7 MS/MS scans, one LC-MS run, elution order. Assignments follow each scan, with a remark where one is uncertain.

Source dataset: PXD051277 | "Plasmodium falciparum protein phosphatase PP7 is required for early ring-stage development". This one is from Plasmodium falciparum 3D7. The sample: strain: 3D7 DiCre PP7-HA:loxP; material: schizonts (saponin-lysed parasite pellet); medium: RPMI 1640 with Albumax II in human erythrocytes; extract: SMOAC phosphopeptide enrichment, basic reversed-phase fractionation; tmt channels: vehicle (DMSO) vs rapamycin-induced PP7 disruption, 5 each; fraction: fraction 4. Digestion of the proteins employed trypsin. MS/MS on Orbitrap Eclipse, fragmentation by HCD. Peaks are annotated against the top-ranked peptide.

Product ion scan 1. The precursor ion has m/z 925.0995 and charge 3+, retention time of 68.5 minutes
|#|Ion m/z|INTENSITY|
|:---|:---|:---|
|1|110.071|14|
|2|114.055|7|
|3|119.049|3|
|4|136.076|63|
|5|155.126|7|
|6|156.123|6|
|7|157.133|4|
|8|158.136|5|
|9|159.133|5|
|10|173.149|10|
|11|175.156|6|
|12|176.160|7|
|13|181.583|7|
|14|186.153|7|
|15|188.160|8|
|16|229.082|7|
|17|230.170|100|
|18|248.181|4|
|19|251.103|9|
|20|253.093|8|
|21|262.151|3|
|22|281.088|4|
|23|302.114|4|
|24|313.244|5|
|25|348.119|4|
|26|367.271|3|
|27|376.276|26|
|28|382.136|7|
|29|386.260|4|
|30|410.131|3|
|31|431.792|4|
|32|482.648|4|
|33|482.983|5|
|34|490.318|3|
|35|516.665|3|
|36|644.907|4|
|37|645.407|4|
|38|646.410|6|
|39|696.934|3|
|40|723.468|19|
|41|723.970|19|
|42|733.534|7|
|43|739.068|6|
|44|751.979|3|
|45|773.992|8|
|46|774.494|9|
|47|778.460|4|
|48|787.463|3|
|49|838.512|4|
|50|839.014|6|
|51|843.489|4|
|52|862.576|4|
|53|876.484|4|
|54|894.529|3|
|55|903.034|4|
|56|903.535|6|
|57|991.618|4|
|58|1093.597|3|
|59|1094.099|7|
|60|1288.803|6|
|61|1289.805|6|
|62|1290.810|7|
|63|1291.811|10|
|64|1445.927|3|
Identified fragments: y1 376.28, y2 733.53, y2^2+ 367.27, y3 862.58, y3^2+ 431.79, y4 991.62, y6 1445.93, y6^2+ 723.47, y7^2+ 773.99, y8^2+ 838.51, y9^2+ 903.03, b1 114.06, b2 229.08, y9-17^2+ 894.53, imm Y 136.08, intact tag 230.17, y6^2+ M+1 723.97, y7^2+ M+1 774.49, y8^2+ M+1 839.01, y9^2+ M+1 903.54
Ranked matches:
1. (+42.01)-ADYS(+79.97)S(+79.97)NEEETPK(+229.16)EEK(+229.16)K(+229.16)	0.50
2. (+42.01)-ADY(+79.97)S(+79.97)SNEEETPK(+229.16)EEK(+229.16)K(+229.16)	0.30
3. (+42.01)-ADY(+79.97)SS(+79.97)NEEETPK(+229.16)EEK(+229.16)K(+229.16)	0.20
The site of the modification is ambiguous.

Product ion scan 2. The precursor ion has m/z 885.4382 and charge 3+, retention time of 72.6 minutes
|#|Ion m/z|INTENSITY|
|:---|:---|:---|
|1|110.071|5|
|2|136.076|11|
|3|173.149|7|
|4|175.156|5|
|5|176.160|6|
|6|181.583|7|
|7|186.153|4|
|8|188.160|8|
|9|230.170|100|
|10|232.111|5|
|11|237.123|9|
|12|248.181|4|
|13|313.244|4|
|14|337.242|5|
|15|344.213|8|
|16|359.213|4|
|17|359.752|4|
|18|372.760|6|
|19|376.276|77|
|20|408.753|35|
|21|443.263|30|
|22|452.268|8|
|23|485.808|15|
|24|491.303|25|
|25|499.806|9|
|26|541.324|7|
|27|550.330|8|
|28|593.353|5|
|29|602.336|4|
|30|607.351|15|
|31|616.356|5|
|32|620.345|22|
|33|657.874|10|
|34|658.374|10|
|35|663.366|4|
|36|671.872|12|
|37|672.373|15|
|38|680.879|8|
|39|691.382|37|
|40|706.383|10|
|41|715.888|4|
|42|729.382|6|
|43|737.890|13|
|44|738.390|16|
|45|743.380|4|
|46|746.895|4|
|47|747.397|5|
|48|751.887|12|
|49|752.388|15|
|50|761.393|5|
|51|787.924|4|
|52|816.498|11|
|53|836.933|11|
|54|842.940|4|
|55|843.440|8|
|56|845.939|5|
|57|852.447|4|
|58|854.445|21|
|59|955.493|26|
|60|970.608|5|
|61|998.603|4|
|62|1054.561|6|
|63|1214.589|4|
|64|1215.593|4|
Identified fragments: y1 376.28, y2 491.30, y3 620.35, y4 691.38, y5 854.45, y6 955.49, y7 1054.56, y8 1214.59, b1 344.21, b3 816.50, b3^2+ 408.75, y3-18 602.34, b4-98^2+ 443.26, b5-98 998.60, b5-98^2+ 499.81, b6-98^2+ 550.33, b7-98^2+ 607.35, b8-98^2+ 671.87, b9-98^2+ 751.89, imm Y 136.08, intact tag 230.17, b8-98^2+ M+1 672.37, b9-98^2+ M+1 752.39, y8 M+1 1215.59
Ranked matches:
1. (+229.16)-NK(+229.16)DS(+79.97)ITNEC(+57.02)VTYAEDK(+229.16)	0.95

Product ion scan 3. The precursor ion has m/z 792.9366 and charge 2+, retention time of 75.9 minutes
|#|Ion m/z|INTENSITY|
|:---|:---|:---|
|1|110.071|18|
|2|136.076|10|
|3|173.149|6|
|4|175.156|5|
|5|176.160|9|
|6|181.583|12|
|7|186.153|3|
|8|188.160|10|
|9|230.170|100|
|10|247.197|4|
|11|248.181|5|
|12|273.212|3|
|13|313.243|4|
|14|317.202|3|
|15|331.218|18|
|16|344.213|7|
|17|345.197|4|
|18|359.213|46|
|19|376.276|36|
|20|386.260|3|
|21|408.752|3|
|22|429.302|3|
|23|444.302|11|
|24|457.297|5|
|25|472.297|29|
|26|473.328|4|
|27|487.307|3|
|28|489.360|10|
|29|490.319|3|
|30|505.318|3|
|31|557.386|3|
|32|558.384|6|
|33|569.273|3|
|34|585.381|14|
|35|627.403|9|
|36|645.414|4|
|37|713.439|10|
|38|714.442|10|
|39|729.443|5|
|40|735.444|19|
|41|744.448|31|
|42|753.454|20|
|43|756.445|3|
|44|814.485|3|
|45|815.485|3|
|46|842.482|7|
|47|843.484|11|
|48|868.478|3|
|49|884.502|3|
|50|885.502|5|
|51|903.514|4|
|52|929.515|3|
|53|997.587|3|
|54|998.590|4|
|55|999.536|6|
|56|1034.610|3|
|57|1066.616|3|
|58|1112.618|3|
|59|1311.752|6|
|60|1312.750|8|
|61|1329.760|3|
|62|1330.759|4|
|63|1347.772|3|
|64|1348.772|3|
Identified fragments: y1 376.28, y2 489.36, b1 359.21, b2 472.30, b3 585.38, b4 713.44, b5 842.48, b6 929.52, y3-98 558.38, y4-98 645.41, a1 331.22, a2 444.30, a3 557.39, a5 814.49, intact tag 230.17
Ranked matches:
1. (+229.16)-EIIQESS(+79.97)IK(+229.16)	0.95

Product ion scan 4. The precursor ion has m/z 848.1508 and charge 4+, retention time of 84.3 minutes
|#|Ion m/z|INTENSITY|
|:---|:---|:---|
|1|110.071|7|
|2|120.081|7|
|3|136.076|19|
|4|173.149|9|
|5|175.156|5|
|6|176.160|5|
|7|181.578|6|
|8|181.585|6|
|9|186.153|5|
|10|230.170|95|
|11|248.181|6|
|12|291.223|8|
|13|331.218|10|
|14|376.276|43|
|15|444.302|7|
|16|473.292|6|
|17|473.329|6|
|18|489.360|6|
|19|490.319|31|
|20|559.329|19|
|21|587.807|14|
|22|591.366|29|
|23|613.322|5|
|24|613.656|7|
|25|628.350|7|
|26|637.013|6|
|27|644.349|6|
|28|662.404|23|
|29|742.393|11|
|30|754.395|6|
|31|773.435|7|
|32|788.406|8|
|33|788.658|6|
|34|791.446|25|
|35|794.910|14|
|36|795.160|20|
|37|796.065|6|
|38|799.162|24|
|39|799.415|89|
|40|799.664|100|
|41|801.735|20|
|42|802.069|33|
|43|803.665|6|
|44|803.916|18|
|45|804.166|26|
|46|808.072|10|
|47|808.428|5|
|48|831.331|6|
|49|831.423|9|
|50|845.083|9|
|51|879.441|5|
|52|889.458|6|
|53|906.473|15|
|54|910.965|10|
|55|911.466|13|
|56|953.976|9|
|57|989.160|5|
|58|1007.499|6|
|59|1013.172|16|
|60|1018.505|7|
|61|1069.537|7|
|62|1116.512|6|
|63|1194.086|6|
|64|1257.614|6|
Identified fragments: y1 376.28, y2 490.32, y3 591.37, y4 662.40, y5 791.45, y6 906.47, y7 1069.54, y9 1257.61, b1 331.22, b2 444.30, b3 559.33, y2-17 473.29, y5-18 773.44, y15-98^2+ 953.98, b4-98 628.35, b5-98 742.39, b6-98 889.46, b7-98 1018.51, b8-98^2+ 587.81, b9-98^2+ 644.35, imm F 120.08, imm Y 136.08, intact tag 230.17
Ranked matches:
1. (+229.16)-TIDS(+79.97)NFERIPS(+79.97)RNNVSTYDEATNK(+229.16)	0.80
2. (+229.16)-TIDS(+79.97)NFERIPSRNNVS(+79.97)TYDEATNK(+229.16)	0.10
3. (+229.16)-TIDS(+79.97)NFERIPSRNNVST(+79.97)YDEATNK(+229.16)	0.05
The site of the modification is ambiguous.

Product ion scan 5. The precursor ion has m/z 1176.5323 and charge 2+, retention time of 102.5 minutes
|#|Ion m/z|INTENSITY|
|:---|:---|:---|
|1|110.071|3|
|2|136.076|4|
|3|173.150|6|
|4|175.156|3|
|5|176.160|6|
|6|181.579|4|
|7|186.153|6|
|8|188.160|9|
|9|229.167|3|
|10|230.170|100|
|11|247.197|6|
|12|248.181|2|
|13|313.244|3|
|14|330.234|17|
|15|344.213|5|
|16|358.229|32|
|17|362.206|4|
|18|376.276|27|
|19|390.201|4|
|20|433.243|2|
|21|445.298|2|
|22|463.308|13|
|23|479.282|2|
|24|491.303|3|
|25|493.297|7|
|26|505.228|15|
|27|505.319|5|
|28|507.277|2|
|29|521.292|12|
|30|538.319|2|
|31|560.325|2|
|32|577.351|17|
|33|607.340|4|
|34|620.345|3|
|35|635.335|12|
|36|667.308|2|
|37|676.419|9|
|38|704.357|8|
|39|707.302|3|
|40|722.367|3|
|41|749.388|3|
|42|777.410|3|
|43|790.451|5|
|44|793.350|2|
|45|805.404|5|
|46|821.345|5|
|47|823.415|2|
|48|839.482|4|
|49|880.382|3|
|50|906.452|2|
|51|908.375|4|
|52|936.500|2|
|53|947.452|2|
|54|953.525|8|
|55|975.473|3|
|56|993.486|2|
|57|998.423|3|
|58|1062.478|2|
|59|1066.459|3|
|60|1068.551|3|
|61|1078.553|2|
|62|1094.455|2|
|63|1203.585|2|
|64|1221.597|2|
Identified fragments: y1 376.28, y2 463.31, y3 577.35, y4 676.42, y5 839.48, y6 953.53, y7 1068.55, b1 358.23, b2 521.29, b3 635.34, b4 722.37, b5 823.42, y2-18 445.30, y3-17 560.33, y6-17 936.50, b4-18 704.36, b5-18 805.40, b6-98 906.45, a1 330.23, a2 493.30, a3 607.34, imm Y 136.08, intact tag 230.17
Ranked matches:
1. (+229.16)-QYNSTT(+79.97)S(+79.97)LDNYVNSK(+229.16)	0.85
2. (+229.16)-QYNST(+79.97)TS(+79.97)LDNYVNSK(+229.16)	0.10
The site of the modification is ambiguous.

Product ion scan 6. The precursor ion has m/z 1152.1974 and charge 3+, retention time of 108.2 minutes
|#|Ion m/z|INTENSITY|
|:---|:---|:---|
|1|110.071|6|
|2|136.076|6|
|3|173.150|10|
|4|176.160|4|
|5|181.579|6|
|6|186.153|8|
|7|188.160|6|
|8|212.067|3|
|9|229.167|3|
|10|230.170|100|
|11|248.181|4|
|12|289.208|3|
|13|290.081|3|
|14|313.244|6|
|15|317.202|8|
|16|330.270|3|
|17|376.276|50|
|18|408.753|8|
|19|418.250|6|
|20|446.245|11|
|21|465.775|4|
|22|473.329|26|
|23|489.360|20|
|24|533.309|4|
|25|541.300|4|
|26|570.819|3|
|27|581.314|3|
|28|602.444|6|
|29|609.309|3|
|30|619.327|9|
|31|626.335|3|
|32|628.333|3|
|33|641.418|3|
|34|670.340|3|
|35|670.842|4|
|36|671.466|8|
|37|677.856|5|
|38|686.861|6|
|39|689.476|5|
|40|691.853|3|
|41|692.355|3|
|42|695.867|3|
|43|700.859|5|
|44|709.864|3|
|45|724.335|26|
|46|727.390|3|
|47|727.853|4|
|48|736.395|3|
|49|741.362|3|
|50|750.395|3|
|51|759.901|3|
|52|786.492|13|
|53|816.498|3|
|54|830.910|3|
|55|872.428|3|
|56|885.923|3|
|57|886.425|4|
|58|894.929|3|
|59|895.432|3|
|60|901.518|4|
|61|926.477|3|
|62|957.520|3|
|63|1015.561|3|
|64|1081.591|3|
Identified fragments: y1 376.28, y2 489.36, y3 602.44, b1 317.20, b2 446.25, b3 609.31, b4 724.34, b5 1081.59, b5^2+ 541.30, y4-98 671.47, y5-98 786.49, y6-98 901.52, y7-98 1015.56, b7-98^2+ 619.33, b8-98^2+ 700.86, b9-98^2+ 750.40, b11-98^2+ 894.93, a1 289.21, a2 418.25, a3 581.31, int. C(+57.02)E 290.08, imm Y 136.08, intact tag 230.17, b11-98^2+ M+1 895.43
Ranked matches:
1. (+229.16)-SEYDK(+229.16)SS(+79.97)YVC(+57.02)ELNNNNDDS(+79.97)LLK(+229.16)	0.60
2. (+229.16)-SEYDK(+229.16)S(+79.97)SYVC(+57.02)ELNNNNDDS(+79.97)LLK(+229.16)	0.35
The site of the modification is ambiguous.

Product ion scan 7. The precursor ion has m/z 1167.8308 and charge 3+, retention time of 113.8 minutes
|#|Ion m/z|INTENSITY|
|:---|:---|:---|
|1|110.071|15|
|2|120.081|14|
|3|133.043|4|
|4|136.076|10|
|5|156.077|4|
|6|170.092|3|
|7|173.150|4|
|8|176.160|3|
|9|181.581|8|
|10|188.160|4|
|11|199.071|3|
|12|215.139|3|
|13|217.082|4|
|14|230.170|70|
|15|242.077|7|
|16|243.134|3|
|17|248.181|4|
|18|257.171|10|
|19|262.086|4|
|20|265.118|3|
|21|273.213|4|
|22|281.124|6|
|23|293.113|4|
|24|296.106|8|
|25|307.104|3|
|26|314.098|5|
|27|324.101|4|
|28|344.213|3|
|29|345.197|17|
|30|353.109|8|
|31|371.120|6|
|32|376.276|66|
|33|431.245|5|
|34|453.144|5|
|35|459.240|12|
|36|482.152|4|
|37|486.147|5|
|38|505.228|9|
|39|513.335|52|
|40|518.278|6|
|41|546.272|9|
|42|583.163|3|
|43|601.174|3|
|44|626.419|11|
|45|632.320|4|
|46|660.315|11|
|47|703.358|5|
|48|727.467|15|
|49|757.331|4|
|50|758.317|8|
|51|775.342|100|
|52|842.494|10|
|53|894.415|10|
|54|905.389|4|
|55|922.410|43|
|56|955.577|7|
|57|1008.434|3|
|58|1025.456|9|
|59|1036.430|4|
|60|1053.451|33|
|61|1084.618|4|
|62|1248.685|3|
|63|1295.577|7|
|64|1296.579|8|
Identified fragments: y1 376.28, y2 513.34, y2^2+ 257.17, y3 626.42, y4 727.47, y5 842.49, y6 955.58, y7 1084.62, b1 345.20, b2 459.24, b3 546.27, b4 660.32, b5 775.34, b6 922.41, b7 1053.45, b9 1295.58, b5-18 757.33, b5-17 758.32, b6-17 905.39, b7-17 1036.43, a2 431.25, a3 518.28, a4 632.32, a6 894.42, a7 1025.46, int. DT-18 199.07, int. TL 215.14, int. DT 217.08, int. LE 243.13, int. TC(+57.02) 262.09, int. YE-28 265.12, int. YE 293.11, int. C(+57.02)Y-28 296.11, int. C(+57.02)Y 324.10, int. C(+57.02)YE 453.14, imm H 110.07, imm F 120.08, imm C(cam) 133.04, imm Y 136.08, intact tag 230.17, b9 M+1 1296.58
Ranked matches:
1. (+229.16)-DNSNDFMLEGS(+79.97)DEDDTC(+57.02)YELDTLHK(+229.16)	0.45
2. (+229.16)-DNSNDFMLEGSDEDDT(+79.97)C(+57.02)YELDTLHK(+229.16)	0.30
3. (+229.16)-DNSNDFMLEGSDEDDTC(+57.02)Y(+79.97)ELDTLHK(+229.16)	0.20
The site of the modification is ambiguous.